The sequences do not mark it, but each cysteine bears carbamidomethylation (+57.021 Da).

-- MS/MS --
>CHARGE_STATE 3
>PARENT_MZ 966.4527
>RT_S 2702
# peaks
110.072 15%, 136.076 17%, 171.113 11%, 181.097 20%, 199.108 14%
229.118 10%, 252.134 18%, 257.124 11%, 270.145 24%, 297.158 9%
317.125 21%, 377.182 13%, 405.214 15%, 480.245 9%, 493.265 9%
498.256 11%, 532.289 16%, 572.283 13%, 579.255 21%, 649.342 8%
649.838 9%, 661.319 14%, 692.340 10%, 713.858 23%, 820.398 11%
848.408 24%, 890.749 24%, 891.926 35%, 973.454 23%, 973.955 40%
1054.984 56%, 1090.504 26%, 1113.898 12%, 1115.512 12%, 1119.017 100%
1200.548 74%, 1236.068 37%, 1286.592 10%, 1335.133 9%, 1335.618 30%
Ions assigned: 1119.017 (y21++), 1200.548 (y22++), 1054.984 (y19++), 973.955 (y18++ M+1), 1236.068 (y23++), 891.926 (y17++), 1090.504 (y20++), 270.145 (int PTA), 848.408 (y16++), 973.454 (y18++), 713.858 (y13++), 181.097 (int PT-H2O), 252.134 (int PTA-H2O), 136.076 (imm. Y), 532.289 (y4), 199.108 (int PT), 661.319 (b6), 1115.512 (b10), 498.256 (b5), 171.113 (int PT-CO), 1286.592 (y24++), 229.118 (b2), 493.265 (y8++), 649.838 (y12++ M+1), 480.245 (b5-H2O), 649.342 (y12++)
First choice: LDPTAYGAYYSGPDEGPASPAERPPYR
Match confidence: very high, 99%
Modifications: none; Elemental formula: C130H185N33O43; Monoisotopic mass: 2896.3304 Da; Intensity explained: 75%; Bond coverage: 14 of 26; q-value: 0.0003; Protein: Conserved protein (Rv0530, O06396); Location: 58-84; Order taken from the database: L1-D2, G12-D14, G16-S19, P20-R23, P24-R27

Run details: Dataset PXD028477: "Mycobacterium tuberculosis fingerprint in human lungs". Organisms in this study: Homo sapiens and Mycobacterium tuberculosis H37Rv. The peptides result from digestion with trypsin. Mass spectrometer: Q Exactive HF-X.